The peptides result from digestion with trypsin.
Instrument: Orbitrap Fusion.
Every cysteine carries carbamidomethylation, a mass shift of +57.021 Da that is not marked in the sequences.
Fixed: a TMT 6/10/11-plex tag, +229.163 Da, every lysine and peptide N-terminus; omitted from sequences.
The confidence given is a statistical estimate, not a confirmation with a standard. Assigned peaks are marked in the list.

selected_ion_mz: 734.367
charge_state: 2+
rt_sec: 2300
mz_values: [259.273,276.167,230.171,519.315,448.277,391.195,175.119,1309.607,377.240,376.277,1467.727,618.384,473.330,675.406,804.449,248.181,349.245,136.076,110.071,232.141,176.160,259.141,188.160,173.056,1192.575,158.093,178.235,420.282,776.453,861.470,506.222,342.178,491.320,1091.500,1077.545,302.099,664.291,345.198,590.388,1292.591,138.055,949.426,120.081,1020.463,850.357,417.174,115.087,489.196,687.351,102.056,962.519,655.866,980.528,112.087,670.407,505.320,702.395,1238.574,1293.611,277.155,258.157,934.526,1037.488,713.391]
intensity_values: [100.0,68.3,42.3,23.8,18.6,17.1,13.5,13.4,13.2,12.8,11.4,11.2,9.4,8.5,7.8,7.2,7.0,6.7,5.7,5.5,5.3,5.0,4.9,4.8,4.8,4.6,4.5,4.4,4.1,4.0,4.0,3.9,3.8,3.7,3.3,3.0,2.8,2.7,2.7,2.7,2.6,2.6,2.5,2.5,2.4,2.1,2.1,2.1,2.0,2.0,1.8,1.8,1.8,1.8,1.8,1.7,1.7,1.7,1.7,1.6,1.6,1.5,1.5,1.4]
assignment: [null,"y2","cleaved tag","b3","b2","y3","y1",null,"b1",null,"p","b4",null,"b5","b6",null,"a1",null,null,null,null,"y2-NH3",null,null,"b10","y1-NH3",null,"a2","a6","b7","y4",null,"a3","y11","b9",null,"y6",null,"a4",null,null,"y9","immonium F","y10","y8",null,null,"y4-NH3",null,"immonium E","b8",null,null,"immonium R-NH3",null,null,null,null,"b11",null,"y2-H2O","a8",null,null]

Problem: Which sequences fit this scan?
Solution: FAAVGEGTN(+0.98)DTR (99%)

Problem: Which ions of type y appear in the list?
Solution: y1, y2, y3, y4, y6, y8, y9, y10 and y11.